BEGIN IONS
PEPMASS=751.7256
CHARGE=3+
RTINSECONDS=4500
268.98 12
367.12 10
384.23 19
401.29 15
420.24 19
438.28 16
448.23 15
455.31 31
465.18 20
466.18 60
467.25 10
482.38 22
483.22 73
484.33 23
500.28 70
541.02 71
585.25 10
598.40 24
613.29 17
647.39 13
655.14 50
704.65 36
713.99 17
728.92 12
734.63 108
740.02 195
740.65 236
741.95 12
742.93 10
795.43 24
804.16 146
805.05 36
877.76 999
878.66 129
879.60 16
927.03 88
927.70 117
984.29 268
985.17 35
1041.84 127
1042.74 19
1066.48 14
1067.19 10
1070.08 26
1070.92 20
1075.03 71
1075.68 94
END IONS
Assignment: NGDNVFQAVIDLPKGEYVFK, 99%
Chemical formula: C104H157N25O31
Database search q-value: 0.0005
Stretches of unproven order: L12-K20
Ion assignments: [(877.76, "y15++"), (984.29, "y17++"), (740.02, "y13++"), (804.16, "y14++"), (1041.84, "y18++"), (927.03, "y16++"), (483.22, "b5-NH3"), (541.02, "y9++"), (500.28, "b5"), (655.14, "y11++"), (704.65, "y12++"), (1070.08, "y19++"), (598.40, "y10++")]

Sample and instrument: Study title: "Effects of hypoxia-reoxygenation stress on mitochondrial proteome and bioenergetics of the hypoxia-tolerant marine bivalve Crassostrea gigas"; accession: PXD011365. Sample from Magallana gigas. Conditions of this sample: material: gill mitochondria. The digesting enzyme was trypsin. Ions fragmented via CID. MS2 resolution: low (0.5 m/z tolerance).